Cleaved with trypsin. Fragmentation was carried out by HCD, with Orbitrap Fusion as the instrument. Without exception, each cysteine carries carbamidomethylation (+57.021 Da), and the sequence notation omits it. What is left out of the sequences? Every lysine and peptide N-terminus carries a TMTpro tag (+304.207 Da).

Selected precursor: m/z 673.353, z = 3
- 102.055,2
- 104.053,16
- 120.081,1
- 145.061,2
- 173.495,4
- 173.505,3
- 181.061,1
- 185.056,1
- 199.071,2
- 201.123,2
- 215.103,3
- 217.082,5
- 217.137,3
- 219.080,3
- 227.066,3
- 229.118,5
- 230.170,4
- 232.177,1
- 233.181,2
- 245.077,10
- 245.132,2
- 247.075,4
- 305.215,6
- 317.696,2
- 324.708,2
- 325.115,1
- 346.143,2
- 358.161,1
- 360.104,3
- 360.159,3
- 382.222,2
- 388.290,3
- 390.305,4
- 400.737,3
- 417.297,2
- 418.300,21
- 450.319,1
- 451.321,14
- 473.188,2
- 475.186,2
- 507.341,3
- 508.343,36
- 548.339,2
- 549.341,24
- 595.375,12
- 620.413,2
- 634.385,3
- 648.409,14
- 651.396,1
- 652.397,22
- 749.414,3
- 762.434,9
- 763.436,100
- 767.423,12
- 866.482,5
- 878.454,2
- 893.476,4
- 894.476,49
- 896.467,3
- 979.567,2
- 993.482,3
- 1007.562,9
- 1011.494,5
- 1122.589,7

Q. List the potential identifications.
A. IMVDMLDEDGSGK
Match confidence: high

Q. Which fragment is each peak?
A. 451.321 is y1, 508.343 is y2, 595.375 is y3, 652.397 is y4, 767.423 is y5, 896.467 is y6, 1011.494 is y7, 418.300 is b1, 549.341 is b2, 648.409 is b3, 763.436 is b4, 894.476 is b5, 1007.562 is b6, 1122.589 is b7, 634.385 is y4-H2O, 317.696 is y4-H2O 2+, 749.414 is y5-H2O, 878.454 is y6-H2O, 993.482 is y7-H2O, 390.305 is a1, 620.413 is a3, 866.482 is a5, 979.567 is a6, 145.061 is int. GS, 201.123 is int. LD-CO, 215.103 is int. VD, 217.082 is int. DE-CO, 217.137 is int. ML-CO, 219.080 is int. DM-CO, 227.066 is int. DE-H2O, 229.118 is int. LD, 245.077 is int. DE, 245.132 is int. ML, 247.075 is int. DM, 346.143 is int. MVD, 358.161 is int. LDE, 360.104 is int. DED, 360.159 is int. DML, 473.188 is int. LDED, 475.186 is int. DMLD, 102.055 is Imm-E, 104.053 is Imm-M, 305.215 is cleaved tag